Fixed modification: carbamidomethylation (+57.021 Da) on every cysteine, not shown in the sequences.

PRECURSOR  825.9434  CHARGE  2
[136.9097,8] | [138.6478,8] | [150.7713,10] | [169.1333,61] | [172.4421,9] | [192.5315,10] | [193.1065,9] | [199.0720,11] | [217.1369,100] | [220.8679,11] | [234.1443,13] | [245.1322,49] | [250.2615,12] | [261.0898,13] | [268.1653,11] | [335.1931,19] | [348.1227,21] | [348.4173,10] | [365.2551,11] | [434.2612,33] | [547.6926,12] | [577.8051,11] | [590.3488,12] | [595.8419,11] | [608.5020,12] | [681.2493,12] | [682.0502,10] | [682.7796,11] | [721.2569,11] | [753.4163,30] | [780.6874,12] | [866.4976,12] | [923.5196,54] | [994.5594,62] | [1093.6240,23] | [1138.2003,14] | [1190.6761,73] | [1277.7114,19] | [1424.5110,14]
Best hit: IMESPVAGIYGVVTSK (0.99)
Modified residues: none
Molecular formula: C74H123N17O23S
Theoretical neutral mass: 1649.8698 Da
Share of listed intensity explained: 66%
Organism: Flavobacterium johnsoniae
Measured neutral mass: 1649.872 Da
Order taken from the database: I1-M2, G11-V12, S15-K16
Matched peaks:
217.1369	a2
234.1443	y2
245.1322	b2
261.0898	int ME
268.1653	int PVA
335.1931	y3
348.1227	int MES
434.2612	y4
590.3488	y6
595.8419	y12^2
753.4163	y7
866.4976	y8
923.5196	y9
994.5594	y10
1093.6240	y11
1190.6761	y12
1277.7114	y13

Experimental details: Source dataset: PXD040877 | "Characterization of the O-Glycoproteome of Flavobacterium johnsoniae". The sample originates from Flavobacterium johnsoniae UW101. The sample: strain: UW101; extract: SDS-PAGE gel bands, trypsin digest. The peptides result from digestion with trypsin. Tandem mass spectra were obtained on Orbitrap Fusion Lumos.